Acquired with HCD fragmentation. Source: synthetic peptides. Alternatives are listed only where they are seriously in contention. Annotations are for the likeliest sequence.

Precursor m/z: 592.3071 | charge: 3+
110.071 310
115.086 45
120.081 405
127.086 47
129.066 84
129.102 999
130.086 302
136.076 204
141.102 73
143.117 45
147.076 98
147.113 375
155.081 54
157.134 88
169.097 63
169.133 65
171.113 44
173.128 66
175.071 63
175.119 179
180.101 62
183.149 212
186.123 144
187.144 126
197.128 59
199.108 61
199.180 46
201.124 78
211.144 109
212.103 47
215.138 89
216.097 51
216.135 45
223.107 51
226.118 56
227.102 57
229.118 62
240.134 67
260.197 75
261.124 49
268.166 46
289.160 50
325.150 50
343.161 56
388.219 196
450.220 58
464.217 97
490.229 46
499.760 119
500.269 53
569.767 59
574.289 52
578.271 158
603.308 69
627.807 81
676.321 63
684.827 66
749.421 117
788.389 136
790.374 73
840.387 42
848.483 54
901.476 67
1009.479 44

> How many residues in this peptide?
The peptide is 16 residues long.

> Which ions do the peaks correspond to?
147.113 (y1 +K), 260.197 (y2 +I), 749.421 (y6), 848.483 (y7 +V), 175.071 (b2 +SS), 676.321 (b7), 790.374 (b8 +N), 464.217 (b9++ +H), 578.271 (b11++ +VE), 627.807 (b12++ +V), 684.827 (b13++ +N), 129.102 (y1-H2O), 130.086 (y1-NH3), 343.161 (b4-NH3), 1009.479 (b10-NH3), 569.767 (b11-NH3++), 147.076 (a2), 490.229 (internal-EVNF), 110.071 (immonium H), 120.081 (immonium F)

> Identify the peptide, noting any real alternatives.
SSGKNTTNHVEVNFIK
ID confidence: 99%

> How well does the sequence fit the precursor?
The error is -0.8 ppm relative to the theoretical m/z of 592.3076.

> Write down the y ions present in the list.
y1, y2, y6 and y7.

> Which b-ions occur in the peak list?
b2, b7, b8, b9, b11, b12 and b13.

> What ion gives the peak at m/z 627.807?
For m/z 627.807, the assignment is b12++: the first 12 residues (SSGKNTTNHVEV), charge 2+.